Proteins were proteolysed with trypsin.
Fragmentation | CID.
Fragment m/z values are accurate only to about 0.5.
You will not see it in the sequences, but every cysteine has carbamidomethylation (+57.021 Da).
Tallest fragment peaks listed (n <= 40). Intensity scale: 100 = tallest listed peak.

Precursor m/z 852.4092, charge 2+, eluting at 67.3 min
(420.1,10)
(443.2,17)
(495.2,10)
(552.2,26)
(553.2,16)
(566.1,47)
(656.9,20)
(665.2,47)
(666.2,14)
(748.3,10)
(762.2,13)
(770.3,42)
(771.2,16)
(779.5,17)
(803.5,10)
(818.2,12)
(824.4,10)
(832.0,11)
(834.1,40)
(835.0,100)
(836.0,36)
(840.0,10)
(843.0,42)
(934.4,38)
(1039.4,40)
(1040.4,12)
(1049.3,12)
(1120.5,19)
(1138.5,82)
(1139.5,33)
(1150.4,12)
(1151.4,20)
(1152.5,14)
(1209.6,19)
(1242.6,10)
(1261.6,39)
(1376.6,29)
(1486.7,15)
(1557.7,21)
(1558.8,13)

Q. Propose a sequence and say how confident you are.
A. ITIDPDDPTAVANYAQ
Est. probability: 99%

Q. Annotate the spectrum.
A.
mz,ion
443.2,b4
495.2,y4
566.1,y5
665.2,y6
666.2,y6+i
770.3,b7
771.2,b7+i
843.0,p-H2O²⁺
934.4,y9
1039.4,b10
1040.4,b10+i
1049.3,y10
1120.5,b11-H2O
1138.5,b11
1139.5,b11+i
1209.6,b12
1261.6,y12
1376.6,y13
1486.7,b14
1557.7,b15
1558.8,b15+i

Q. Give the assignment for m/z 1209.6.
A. m/z 1209.6 is assigned as b12, that is, the first 12 residues (ITIDPDDPTAVA), charge 1+.

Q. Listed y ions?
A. y4, y5, y6, y9, y10, y12 and y13.